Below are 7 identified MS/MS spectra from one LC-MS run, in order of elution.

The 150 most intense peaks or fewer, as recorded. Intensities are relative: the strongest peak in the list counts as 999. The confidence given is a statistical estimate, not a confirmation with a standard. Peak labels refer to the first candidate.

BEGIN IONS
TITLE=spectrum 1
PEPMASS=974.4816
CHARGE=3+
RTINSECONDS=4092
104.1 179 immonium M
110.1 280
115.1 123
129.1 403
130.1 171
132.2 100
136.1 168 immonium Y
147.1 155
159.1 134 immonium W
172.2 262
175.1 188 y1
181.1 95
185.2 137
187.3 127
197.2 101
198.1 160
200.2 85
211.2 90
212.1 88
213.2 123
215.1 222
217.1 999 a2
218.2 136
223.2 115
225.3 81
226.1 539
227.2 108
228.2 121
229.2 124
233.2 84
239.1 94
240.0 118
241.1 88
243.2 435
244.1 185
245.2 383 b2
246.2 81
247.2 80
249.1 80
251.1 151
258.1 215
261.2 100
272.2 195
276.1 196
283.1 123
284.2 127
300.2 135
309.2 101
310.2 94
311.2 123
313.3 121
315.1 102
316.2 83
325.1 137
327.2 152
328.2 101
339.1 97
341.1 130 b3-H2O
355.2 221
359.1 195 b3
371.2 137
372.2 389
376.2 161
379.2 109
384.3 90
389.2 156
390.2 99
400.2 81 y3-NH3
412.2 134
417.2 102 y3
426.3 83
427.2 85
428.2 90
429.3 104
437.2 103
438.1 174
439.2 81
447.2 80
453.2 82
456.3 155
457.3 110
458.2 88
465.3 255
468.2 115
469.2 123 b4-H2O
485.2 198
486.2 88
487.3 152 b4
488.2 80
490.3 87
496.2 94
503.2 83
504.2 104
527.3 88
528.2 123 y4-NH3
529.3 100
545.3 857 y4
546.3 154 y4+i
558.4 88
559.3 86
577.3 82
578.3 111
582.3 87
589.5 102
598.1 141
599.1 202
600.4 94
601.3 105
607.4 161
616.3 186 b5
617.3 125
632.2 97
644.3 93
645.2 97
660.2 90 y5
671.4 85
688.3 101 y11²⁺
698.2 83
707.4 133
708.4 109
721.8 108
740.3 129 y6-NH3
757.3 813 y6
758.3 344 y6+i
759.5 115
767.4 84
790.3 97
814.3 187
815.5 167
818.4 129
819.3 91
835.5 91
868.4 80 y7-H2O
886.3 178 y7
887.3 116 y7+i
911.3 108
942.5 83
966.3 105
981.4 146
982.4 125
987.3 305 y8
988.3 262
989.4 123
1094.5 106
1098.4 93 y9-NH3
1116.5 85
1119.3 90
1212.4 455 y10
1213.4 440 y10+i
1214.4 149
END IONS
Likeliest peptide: MINQEIFKDKWLYPQTEPDQQNR
How sure: almost certain, 99%
Alternative assignments: none found
Chemical formula: C130H197N35O40S
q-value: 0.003

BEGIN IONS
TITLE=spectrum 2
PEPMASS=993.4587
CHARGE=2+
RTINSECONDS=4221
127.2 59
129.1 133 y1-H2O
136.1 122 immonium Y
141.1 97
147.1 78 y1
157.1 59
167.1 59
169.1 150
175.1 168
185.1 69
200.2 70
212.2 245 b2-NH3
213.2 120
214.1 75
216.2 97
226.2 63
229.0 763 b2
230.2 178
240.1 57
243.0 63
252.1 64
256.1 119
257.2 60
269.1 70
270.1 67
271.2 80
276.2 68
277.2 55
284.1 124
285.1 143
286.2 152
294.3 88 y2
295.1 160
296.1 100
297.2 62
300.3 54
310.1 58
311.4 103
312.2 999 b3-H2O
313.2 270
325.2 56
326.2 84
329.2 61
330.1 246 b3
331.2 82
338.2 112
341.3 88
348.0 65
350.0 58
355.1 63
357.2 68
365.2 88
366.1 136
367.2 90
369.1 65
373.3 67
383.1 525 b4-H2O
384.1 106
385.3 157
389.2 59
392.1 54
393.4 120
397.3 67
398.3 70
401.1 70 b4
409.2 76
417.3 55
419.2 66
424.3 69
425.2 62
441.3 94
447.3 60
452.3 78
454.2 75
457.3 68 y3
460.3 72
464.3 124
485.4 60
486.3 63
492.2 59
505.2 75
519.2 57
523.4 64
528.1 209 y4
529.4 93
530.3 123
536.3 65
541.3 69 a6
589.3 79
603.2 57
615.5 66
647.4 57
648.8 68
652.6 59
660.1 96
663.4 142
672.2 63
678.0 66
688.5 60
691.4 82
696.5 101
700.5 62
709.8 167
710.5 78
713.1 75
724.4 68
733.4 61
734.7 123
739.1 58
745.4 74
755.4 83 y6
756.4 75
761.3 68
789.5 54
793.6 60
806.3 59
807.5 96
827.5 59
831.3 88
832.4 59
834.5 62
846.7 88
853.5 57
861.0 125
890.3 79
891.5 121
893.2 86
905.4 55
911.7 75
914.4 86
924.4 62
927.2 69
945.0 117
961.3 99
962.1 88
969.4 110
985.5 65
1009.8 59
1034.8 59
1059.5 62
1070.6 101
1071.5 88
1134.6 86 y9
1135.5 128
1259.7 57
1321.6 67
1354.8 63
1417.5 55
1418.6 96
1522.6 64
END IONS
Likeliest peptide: NNTAPAPWTYDNIAYM[Oxidation]K
How sure: almost certain, 99%
Alternative assignments: none found
Chemical formula: C89H128N22O28S
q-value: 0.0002

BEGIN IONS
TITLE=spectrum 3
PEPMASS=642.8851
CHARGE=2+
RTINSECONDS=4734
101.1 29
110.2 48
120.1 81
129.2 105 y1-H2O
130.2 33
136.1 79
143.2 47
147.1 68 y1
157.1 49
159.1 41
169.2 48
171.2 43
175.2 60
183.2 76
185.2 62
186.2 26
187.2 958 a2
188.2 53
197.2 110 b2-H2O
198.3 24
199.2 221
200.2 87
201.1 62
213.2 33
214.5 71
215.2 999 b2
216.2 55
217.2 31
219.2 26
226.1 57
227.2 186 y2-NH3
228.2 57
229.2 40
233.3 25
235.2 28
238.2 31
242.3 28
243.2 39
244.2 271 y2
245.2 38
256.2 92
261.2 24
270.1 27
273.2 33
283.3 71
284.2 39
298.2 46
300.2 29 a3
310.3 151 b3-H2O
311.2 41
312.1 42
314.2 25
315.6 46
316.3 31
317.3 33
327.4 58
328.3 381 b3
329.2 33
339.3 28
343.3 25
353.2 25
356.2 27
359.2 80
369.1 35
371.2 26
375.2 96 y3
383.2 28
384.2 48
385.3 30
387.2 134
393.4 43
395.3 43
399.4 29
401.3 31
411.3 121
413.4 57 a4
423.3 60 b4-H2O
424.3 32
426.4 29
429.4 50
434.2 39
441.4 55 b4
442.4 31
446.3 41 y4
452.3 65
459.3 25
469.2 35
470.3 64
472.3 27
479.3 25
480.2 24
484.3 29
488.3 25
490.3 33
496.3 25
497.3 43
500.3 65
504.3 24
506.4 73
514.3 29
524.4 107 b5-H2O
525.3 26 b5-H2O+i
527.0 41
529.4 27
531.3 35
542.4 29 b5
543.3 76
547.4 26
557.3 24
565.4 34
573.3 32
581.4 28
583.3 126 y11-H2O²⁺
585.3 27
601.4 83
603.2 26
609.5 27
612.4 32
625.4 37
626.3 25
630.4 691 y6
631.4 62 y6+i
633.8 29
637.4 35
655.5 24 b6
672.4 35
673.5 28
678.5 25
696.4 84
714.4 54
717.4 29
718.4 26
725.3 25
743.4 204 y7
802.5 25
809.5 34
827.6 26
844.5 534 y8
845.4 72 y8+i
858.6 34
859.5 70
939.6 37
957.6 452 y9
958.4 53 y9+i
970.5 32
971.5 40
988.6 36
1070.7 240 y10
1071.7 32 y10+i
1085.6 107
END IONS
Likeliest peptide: TLILTLPSAMPK
How sure: almost certain, 99%
Alternative assignments: none found
Chemical formula: C59H105N13O16S
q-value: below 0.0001

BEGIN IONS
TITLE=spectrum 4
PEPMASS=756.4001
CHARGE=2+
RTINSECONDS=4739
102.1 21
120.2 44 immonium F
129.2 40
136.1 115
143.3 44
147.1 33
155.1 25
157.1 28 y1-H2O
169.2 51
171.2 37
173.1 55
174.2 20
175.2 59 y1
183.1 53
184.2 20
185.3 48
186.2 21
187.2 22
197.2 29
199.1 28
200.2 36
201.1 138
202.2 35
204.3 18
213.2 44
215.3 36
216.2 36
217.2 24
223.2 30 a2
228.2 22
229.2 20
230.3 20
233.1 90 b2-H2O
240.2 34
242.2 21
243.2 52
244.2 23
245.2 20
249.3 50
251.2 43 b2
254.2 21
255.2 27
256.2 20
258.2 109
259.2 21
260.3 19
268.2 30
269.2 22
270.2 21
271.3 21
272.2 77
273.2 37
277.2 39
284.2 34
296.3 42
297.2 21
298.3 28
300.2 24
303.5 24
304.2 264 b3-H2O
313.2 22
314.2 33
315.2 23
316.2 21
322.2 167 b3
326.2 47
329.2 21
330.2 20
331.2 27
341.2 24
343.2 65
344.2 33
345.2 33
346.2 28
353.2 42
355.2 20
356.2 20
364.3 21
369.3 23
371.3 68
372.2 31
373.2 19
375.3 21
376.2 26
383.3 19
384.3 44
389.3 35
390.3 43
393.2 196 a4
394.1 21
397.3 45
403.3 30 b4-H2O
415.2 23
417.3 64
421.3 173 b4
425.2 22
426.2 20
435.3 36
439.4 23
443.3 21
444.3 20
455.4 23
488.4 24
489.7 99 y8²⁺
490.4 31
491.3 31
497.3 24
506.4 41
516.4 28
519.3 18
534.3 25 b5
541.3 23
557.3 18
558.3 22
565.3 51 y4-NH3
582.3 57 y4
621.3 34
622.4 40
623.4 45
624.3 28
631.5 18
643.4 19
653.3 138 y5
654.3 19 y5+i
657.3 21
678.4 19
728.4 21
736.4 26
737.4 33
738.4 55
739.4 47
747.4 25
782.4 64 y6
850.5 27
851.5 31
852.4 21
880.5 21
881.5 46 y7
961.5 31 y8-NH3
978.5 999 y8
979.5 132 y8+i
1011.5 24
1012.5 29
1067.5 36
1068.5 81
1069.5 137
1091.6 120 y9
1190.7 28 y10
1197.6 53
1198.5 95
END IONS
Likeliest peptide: YSAVIPVEAPFYR
How sure: almost certain, 99%
Alternative assignments: none found
Chemical formula: C73H106N16O19
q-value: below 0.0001

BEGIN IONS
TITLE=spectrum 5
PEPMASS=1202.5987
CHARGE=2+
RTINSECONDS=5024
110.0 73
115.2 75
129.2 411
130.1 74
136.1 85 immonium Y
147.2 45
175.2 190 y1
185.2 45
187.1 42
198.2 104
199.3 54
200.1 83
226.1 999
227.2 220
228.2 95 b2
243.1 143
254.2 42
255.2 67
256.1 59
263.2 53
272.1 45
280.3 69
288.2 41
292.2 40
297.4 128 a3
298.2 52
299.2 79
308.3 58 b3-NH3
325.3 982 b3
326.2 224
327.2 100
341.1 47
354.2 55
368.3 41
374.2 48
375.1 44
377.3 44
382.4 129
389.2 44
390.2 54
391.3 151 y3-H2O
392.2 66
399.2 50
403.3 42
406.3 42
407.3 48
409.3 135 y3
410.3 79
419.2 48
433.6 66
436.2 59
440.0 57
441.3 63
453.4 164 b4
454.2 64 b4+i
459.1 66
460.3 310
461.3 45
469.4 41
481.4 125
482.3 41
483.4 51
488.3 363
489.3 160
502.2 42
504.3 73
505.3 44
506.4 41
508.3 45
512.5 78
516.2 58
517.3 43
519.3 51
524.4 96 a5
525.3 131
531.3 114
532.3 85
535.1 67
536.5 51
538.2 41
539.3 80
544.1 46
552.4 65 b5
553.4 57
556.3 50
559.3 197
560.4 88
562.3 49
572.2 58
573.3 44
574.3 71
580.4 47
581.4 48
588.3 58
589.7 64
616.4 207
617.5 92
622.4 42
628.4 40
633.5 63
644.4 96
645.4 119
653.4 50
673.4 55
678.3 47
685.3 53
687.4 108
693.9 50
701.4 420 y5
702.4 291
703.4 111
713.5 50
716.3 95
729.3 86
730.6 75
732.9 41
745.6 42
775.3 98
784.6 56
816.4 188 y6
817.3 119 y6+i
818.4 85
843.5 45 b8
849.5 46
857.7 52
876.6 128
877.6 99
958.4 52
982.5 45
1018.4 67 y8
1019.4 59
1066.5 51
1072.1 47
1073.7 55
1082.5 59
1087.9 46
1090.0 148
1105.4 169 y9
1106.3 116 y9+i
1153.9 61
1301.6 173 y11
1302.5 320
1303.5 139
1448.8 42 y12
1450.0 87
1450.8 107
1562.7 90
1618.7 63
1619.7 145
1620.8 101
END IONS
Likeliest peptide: VKPQVYAGLFPVSSDDYESFR
How sure: almost certain, 99%
Alternative assignments: none found
Chemical formula: C111H162N26O34
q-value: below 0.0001

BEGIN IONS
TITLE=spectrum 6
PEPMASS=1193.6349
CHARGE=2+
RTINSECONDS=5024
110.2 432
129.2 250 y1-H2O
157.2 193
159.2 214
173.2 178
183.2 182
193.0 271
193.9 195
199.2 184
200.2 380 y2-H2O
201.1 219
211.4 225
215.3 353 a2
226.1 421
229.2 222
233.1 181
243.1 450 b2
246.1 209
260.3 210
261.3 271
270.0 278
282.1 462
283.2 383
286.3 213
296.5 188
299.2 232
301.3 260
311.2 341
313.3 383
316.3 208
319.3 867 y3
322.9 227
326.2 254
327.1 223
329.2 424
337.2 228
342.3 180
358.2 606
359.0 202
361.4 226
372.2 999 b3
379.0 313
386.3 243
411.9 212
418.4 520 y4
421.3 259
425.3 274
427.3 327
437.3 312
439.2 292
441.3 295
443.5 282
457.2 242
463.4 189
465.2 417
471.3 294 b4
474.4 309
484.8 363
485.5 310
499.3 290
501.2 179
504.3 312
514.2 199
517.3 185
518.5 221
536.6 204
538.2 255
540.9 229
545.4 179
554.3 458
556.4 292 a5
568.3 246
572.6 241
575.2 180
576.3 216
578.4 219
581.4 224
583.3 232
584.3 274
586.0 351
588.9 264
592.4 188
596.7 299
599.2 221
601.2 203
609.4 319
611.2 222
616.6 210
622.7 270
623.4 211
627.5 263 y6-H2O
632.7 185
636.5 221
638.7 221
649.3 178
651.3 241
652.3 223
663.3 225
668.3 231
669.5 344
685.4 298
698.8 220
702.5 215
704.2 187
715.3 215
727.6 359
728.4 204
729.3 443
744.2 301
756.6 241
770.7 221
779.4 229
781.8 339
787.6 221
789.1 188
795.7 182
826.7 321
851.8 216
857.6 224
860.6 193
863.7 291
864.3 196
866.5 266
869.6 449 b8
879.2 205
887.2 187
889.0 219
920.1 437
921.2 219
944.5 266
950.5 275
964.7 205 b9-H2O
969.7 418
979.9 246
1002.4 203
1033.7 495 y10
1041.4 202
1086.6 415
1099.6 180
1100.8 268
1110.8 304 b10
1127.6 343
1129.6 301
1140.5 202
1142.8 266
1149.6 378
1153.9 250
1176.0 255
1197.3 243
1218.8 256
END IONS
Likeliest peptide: IEEVLTLALQNEPSGM[Oxidation]QVVTAK
How sure: almost certain, 99%
Alternative assignments: none found
Chemical formula: C103H176N26O36S
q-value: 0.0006

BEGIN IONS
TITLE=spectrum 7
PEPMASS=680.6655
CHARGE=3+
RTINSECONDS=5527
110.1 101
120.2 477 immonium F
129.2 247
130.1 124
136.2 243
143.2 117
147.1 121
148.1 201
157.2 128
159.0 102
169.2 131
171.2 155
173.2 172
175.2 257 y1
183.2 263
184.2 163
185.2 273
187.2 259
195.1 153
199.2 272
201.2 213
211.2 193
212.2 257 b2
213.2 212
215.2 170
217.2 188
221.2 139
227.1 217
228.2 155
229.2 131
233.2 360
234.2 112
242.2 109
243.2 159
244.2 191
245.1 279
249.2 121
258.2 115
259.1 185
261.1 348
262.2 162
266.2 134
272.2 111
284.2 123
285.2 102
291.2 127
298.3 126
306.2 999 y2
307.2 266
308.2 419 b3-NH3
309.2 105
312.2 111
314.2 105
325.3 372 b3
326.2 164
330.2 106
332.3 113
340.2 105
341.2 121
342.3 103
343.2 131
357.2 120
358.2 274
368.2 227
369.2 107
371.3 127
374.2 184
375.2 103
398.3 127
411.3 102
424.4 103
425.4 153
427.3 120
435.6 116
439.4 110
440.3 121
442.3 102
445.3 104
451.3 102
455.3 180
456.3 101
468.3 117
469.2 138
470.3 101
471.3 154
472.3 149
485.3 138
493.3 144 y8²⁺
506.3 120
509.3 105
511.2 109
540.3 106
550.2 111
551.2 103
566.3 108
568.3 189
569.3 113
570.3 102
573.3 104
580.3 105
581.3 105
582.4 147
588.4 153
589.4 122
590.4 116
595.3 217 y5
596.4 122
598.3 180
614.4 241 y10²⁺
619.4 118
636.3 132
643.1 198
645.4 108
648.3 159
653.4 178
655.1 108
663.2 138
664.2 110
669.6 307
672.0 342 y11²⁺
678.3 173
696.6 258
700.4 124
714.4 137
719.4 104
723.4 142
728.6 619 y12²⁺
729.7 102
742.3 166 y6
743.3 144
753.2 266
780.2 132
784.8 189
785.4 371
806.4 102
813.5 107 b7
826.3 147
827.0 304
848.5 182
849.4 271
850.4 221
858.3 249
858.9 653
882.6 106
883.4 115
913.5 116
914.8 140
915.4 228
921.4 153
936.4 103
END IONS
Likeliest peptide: NPLFLLDEIDKM[Oxidation]SSDMR
How sure: almost certain, 98%
Alternative assignments: none found
Chemical formula: C87H142N22O30S2
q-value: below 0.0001

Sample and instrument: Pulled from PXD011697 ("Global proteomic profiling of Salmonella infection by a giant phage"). Sample origin: Salmonella phage SPN3US. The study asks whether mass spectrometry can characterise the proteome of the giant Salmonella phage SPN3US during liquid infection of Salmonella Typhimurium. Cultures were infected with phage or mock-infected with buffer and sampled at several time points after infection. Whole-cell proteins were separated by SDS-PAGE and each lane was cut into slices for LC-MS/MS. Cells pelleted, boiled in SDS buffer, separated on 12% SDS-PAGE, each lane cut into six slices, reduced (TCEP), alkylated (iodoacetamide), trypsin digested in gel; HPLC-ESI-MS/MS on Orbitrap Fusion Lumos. Sample details: material: cells; medium: M9CA medium with glucose. Cleavage enzyme: trypsin. Spectra from Orbitrap Fusion Lumos. Fragment tolerance: 0.5 m/z.